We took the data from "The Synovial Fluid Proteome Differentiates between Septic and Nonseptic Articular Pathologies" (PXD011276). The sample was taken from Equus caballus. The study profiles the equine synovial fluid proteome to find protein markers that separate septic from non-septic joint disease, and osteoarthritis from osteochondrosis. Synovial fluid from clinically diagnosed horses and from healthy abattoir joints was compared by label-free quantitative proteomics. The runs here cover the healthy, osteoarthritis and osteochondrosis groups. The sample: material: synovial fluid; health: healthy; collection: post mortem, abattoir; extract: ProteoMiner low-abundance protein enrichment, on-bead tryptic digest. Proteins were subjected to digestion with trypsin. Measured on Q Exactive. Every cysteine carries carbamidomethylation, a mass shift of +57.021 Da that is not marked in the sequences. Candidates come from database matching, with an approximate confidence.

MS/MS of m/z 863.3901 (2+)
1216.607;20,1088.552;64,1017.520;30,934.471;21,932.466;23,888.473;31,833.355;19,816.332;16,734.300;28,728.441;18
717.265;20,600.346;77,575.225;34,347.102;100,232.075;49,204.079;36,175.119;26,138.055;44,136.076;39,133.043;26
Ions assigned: [(133.043, "a1+"), (136.076, "immonium Y"), (175.119, "y1+"), (204.079, "a2+"), (232.075, "b2+"), (347.102, "b3+"), (600.346, "y5+"), (728.441, "y6+"), (888.473, "y7+"), (1017.520, "y8+"), (1088.552, "y9+"), (1216.607, "y10+")]
Suggested sequence: CADYQAECKPQVTR (confidence 99%)
PTMs: only the fixed ones
Calculated monoisotopic mass: 1724.7610 Da
Share of listed intensity explained: 72%
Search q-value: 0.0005
Organism: Equus caballus
Termini: one end was not made by the enzyme
Residues the ladder does not order: C1-A2, P10-T13